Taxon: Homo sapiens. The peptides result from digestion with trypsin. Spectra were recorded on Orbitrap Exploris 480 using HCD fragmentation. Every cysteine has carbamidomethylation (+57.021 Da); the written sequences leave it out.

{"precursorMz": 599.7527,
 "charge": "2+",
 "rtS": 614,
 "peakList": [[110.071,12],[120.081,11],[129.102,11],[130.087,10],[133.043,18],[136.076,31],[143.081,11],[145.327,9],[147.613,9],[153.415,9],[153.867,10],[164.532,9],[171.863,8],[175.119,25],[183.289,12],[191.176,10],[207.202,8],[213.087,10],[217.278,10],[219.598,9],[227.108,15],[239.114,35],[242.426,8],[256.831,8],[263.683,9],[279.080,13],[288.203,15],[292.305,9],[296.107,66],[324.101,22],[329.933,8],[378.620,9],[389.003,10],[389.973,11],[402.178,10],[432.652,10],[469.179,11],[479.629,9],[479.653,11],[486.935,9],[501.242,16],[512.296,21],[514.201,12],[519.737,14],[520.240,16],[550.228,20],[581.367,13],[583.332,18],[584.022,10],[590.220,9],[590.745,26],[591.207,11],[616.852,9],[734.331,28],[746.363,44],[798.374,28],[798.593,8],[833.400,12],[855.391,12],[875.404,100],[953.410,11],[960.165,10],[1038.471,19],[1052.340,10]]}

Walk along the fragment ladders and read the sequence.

The neutral mass is 1197.491 Da for the 2+ precursor at m/z 599.7527.

y series | from C-terminus | start H2O + H+ (19.018):
y1 175.119: +156.101 = R
y2 288.203: +113.084 = L/I
y4 512.296: +224.093 = a gap (could be H + S, in either order)
y5 583.332: +71.036 = A
y6 746.363: +163.031 = M(+31.99)
y7 875.404: +129.041 = E
y8 1038.471: +163.067 = Y
From the last y ion to the whole peptide (MH+): 160.03 = C(+57.02)

So far the sequence reads CYEM(diox)A[224.093]LR, with masses in place of the unread parts. Read L as L or I.

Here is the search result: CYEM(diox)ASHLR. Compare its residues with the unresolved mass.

224.093 = SH (calculated 224.091)
Its calculated mass is 1197.491 Da, and the precursor gives 1197.491.

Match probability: 0.90
Ions assigned: 110.071 (Imm-H), 133.043 (a1), 136.076 (Imm-Y), 175.119 (y1), 288.203 (y2), 296.107 (a2), 324.101 (b2), 512.296 (y4), 519.737 (y8++), 520.240 (y8++ 13C), 583.332 (y5), 590.745 (parent-H2O++), 746.363 (y6), 875.404 (y7), 1038.471 (y8)